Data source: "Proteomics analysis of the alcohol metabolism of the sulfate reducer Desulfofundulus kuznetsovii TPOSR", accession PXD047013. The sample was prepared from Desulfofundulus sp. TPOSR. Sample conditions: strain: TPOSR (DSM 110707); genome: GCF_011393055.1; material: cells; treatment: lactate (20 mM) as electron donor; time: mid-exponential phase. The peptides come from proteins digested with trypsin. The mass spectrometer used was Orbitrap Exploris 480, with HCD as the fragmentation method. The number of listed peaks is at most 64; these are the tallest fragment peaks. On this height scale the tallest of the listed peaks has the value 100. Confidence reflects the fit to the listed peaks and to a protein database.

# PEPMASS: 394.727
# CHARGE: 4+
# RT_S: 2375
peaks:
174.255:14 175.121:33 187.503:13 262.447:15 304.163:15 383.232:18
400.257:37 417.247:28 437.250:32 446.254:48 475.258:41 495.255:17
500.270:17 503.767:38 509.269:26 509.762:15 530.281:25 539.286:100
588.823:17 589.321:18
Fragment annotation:
175.121 y1+ +R
304.163 y2+ +E
417.247 y3+ +L
503.767 y8++
539.286 y9++ +A
588.823 y10++ +V
400.257 b4+
475.258 b9++
495.255 y8-NH3++
530.281 y9-H2O++
383.232 b4-NH3+
589.321 y10++ isotope
Match: KISAVADLLPILER with a calcium ion in place of two protons (+37.947 Da); the site is not settled - 90%
Observed mass: 1574.879 Da